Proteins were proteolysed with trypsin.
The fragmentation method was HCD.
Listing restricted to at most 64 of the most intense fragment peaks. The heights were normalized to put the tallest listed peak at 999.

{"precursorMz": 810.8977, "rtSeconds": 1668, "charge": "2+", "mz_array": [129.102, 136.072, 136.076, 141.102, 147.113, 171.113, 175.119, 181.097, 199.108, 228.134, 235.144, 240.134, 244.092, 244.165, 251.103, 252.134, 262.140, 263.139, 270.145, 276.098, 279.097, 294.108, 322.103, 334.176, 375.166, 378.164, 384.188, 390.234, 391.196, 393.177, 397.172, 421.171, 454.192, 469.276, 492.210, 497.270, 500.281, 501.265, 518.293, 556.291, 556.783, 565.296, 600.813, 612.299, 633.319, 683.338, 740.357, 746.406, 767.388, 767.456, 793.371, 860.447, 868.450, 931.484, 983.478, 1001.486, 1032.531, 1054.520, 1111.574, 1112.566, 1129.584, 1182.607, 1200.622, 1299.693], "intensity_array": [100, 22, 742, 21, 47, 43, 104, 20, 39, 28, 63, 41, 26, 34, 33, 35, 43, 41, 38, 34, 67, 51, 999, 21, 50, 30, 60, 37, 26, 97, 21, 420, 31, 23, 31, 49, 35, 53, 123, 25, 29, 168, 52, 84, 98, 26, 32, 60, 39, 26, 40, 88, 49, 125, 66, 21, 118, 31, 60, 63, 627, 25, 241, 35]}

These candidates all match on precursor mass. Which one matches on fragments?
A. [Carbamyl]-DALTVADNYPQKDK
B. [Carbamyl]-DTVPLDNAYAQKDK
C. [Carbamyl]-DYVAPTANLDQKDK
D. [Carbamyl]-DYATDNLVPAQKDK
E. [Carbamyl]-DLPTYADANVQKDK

Choice C ([Carbamyl]-DYVAPTANLDQKDK). The b and y ions that match come to 4 for A, 4 for B, 17 for C, 6 for D and 4 for E.

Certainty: 0.99
Labelled peaks:
322.103 → b2
136.076 → imm. Y
1129.584 → y10
421.171 → b3
1200.622 → y11
565.296 → y10++
931.484 → y8
518.293 → y4
1032.531 → y9
129.102 → y1-H2O
633.319 → y5
393.177 → a3
860.447 → y7
612.299 → int(PTANLD)
1112.566 → y10-NH3
235.144 → int(YV-CO)
746.406 → y6
1111.574 → y10-H2O
384.188 → int(PTAN)
501.265 → y4-NH3
600.813 → y11++
294.108 → a2
497.270 → int(PTANL)
147.113 → y1
262.140 → y2
171.113 → int(VA)
263.139 → int(YV)
199.108 → int(PT)
270.145 → int(APT)
390.234 → y3
1299.693 → y12
500.281 → y4-H2O
252.134 → int(APT-H2O)
492.210 → b4
556.783 → y10-NH3++
228.134 → int(NL)
244.092 → int(DQ)
556.291 → y10-H2O++
1182.607 → y11-H2O
334.176 → int(YVA)
181.097 → int(PT-H2O)